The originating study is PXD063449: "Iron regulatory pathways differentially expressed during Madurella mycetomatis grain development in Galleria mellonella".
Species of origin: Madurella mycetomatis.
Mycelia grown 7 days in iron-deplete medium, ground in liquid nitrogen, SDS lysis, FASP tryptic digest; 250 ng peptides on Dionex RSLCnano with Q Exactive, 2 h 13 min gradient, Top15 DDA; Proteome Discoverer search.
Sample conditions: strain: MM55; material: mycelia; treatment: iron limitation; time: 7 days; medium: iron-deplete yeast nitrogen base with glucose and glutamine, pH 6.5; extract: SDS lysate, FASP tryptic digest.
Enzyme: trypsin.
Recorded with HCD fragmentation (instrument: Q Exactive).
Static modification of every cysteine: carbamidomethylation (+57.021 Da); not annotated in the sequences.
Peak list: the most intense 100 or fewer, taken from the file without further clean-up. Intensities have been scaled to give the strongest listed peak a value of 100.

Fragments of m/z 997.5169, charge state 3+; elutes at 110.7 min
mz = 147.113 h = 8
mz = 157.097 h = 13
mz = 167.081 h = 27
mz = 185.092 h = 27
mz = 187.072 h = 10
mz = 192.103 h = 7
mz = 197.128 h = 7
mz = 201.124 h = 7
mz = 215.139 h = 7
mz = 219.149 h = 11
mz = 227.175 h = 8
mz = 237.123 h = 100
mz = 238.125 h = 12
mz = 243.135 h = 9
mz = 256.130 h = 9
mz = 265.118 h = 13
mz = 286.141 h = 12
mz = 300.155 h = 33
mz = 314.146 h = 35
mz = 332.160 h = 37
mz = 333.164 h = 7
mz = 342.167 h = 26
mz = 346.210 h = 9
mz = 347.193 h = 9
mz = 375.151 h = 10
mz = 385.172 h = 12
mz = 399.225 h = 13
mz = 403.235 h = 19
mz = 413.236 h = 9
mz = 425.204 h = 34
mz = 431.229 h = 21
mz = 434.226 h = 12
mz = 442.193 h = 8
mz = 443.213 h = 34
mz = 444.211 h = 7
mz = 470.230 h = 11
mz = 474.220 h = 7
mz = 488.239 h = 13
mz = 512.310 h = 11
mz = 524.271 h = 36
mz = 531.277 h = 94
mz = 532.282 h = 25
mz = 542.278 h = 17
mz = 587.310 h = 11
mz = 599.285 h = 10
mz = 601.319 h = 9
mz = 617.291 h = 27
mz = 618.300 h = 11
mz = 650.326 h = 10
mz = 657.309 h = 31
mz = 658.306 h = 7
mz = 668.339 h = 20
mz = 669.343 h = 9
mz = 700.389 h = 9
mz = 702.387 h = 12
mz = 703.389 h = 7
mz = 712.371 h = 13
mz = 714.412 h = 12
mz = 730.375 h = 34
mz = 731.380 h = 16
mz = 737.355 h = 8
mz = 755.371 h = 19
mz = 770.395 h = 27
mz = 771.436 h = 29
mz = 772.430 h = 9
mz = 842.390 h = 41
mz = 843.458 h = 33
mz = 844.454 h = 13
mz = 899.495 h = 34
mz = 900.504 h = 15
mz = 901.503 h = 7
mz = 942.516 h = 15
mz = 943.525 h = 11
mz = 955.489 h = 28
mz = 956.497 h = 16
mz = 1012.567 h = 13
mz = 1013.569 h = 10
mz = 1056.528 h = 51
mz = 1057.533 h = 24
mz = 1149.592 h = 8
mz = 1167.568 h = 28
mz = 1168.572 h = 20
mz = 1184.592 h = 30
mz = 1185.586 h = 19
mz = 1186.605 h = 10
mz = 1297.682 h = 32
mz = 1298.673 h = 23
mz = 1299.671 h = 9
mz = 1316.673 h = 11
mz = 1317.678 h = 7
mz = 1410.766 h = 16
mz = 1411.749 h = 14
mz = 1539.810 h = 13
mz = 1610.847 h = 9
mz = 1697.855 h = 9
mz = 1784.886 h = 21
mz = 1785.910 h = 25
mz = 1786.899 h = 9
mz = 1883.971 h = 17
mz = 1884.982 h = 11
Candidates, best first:
#1 TYPSFVGELIVSSAELLQTLSSHPSAEK, 99%
Mods: none
Chemical formula: C134H212N32O45
Error: +0.1 ppm
Intensity explained: 52%
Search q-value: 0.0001
From protein: Fatty acid synthase subunit beta (MMYC01_208574, A0A175W241)
Residues: 192-219
Organism: Madurella mycetomatis
Observed mass: 2989.529 Da
Order not fixed by the main ion series: T1-Y2, P3-I10, A26-E27
Labelled peaks: 147.113 y1+, 237.123 a2+, 238.125 a2+ iso1, 256.130 internal PSA, 265.118 b2+, 286.141 internal VGE, 300.155 internal GEL, 332.160 internal PSF, 333.164 internal PSF iso1, 347.193 y3+, 375.151 internal SSAE, 385.172 internal PSAE, 399.225 internal VGEL, 431.229 internal PSFV, 434.226 y4+, 531.277 y5+, 532.282 y5+ iso1, 617.291 internal PSFVGE, 618.300 internal PSFVGE iso1, 650.326 y6-H2O+, 668.339 y6+, 669.343 y6+ iso1, 737.355 y7-H2O+, 755.371 y7+, 770.395 y14++, 842.390 y8+, 955.489 y9+, 956.497 y9+ iso1, 1056.528 y10+, 1057.533 y10+ iso1, 1167.568 y11-NH3+, 1168.572 y11-NH3+ iso1, 1184.592 y11+, 1185.586 y11+ iso1, 1297.682 y12+, 1410.766 y13+, 1539.810 y14+, 1610.847 y15+, 1697.855 y16+, 1784.886 y17+, 1883.971 y18+, 1884.982 y18+ iso1